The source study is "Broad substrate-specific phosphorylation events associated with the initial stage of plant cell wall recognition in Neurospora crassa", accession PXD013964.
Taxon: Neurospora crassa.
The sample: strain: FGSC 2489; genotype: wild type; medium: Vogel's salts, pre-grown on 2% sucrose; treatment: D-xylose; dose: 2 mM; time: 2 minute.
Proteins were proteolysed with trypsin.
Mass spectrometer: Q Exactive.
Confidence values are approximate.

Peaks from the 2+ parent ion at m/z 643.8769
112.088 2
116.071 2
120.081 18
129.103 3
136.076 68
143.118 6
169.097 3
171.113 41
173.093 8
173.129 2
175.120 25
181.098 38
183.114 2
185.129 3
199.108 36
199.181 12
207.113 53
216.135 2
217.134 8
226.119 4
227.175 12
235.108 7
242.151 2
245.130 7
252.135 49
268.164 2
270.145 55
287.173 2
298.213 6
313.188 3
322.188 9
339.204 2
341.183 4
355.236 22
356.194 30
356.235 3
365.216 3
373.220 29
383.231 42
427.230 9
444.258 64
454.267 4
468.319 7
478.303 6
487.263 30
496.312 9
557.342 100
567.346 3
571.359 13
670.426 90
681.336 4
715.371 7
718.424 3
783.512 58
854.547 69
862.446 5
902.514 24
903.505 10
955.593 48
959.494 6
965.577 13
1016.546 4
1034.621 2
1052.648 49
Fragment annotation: 175.120 (y1 +R), 373.220 (y3 +PT), 444.258 (y4 +A), 557.342 (y5 +L), 670.426 (y6 +I), 783.512 (y7 +L), 854.547 (y8 +A), 955.593 (y9 +T), 478.303 (y9^2), 1052.648 (y10 +P), 235.108 (b2 +AY), 356.194 (y3-NH3), 427.230 (y4-NH3), 207.113 (a2), 169.097 (internal AP), 171.113 (internal PT-CO), 173.093 (internal TA), 181.098 (internal PT-H2O), 185.129 (internal AL), 199.108 (internal PT), 199.181 (internal LI-CO), 227.175 (internal LI), 252.135 (internal PTA-H2O), 270.145 (internal PTA), 298.213 (internal ALI), 383.231 (internal PTAL), 496.312 (internal PTALI), 112.088 (immonium R-NH3), 136.076 (immonium Y)
Best hit: AYPTALILAPTR - 99%
Error: -0.1 ppm; Bond coverage: 9 of 11; Protein: ATP-dependent RNA helicase ded1 (drh-9, Q9P6U9); Residues the ladder does not order: A1-Y2, P10-T11